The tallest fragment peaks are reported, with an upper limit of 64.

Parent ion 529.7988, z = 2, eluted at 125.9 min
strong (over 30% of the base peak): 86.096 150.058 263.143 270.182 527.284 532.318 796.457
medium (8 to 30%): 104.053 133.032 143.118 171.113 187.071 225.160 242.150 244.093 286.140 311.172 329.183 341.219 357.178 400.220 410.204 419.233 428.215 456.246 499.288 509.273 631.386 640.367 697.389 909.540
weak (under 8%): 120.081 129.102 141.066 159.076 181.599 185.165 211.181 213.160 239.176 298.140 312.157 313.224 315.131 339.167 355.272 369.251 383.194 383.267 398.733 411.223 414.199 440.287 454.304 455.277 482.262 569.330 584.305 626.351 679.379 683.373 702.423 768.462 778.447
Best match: ADGLAVIGVLM, confident
Mods: none; Elemental formula: C47H83N11O14S; Calculated monoisotopic mass: 1057.5842 Da; Mass error: -1.1 ppm; Intensity explained: 82%; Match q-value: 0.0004; Protein's organism: Homo sapiens; Precursor neutral mass: 1057.583 Da; Order not shown by the fragments: A1-D2
Peaks accounted for: 86.096 -> Imm-L/I | 104.053 -> Imm-M | 143.118 -> internal-GL-CO | 150.058 -> y1 | 159.076 -> a2 | 171.113 -> internal-GL | 185.165 -> internal-VI-CO | 187.071 -> b2 | 213.160 -> internal-VI | 242.150 -> internal-GLA | 244.093 -> b3 | 263.143 -> y2 | 270.182 -> internal-VIG | 286.140 -> internal-DGL | 329.183 -> a4 | 339.167 -> b4-H2O | 341.219 -> internal-GLAV | 357.178 -> b4 | 369.251 -> internal-VIGV | 383.267 -> internal-IGVL | 400.220 -> a5 | 410.204 -> b5-H2O | 419.233 -> y4 | 428.215 -> b5 | 499.288 -> a6 | 509.273 -> b6-H2O | 527.284 -> b6 | 532.318 -> y5 | 631.386 -> y6 | 640.367 -> b7 | 679.379 -> b8-H2O | 697.389 -> b8 | 702.423 -> y7 | 768.462 -> a9 | 778.447 -> b9-H2O | 796.457 -> b9 | 909.540 -> b10

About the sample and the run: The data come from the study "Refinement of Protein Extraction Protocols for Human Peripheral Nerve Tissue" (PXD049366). Biological source: Homo sapiens. The sample: material: sural nerve tissue, fresh frozen; extract: RIPA buffer then 8 M urea, Bullet Blender; dose: 10000 µg tissue. The digesting enzyme was trypsin. The instrument in this experiment was Orbitrap Eclipse; ions were fragmented by HCD.